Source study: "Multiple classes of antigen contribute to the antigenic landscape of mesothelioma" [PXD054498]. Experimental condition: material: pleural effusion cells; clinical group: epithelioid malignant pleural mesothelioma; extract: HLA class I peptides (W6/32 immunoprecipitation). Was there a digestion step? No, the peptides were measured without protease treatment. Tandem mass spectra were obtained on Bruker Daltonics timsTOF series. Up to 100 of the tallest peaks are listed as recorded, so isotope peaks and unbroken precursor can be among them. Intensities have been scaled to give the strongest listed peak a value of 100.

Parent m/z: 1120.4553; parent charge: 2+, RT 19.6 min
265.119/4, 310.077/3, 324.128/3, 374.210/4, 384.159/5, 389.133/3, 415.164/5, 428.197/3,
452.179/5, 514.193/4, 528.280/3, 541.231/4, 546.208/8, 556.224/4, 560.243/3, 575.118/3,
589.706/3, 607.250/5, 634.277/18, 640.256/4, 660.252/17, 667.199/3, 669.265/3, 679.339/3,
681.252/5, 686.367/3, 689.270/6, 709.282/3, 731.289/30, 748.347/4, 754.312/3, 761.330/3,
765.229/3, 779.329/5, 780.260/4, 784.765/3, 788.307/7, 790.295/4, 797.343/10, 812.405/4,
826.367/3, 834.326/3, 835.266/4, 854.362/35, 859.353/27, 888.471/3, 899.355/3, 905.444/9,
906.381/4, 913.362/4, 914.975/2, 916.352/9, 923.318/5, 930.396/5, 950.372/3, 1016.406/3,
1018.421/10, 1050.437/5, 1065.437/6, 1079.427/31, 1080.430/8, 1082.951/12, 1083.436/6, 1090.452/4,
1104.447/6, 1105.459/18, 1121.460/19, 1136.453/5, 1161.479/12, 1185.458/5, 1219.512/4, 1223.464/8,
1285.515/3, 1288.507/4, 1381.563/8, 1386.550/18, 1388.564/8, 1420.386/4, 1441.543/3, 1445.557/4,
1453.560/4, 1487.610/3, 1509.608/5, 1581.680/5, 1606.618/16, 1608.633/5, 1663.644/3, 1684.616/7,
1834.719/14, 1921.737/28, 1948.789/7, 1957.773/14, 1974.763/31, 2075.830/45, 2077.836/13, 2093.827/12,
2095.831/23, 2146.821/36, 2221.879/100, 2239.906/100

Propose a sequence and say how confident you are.
* HGGYMNAGAGYGSYGYGGNSATAG, 0.99

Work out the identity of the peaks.
precursor = 2239.906, b22-H2O = 2075.830, b23-H2O = 2146.821, y10 = 854.362, b11 = 1079.427, b21-H2O = 1974.763, b7 = 731.289, b20 = 1921.737, b9 = 859.353, y8 = 634.277, b14 = 1386.550, b6 = 660.252, b16 = 1606.618, b19 = 1834.719, b22 = 2093.827, y13 = 1161.479, b23++ = 1082.951, y9 = 797.343, b10 = 916.352, y15 = 1381.563, b5 = 546.208, b11 isotope = 1080.430, b13 = 1223.464, b8 = 788.307, b23++ isotope = 1083.436, y12 = 1104.447, internal YGY = 384.159, y9-H2O = 779.329, b12 = 1136.453, y17 = 1509.608, b4 = 415.164, b10-NH3 = 899.355, b17 = 1663.644

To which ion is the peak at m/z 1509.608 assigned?
It is y17 at m/z 1509.608: the last 17 residues (GAGYGSYGYGGNSATAG), charge 1+.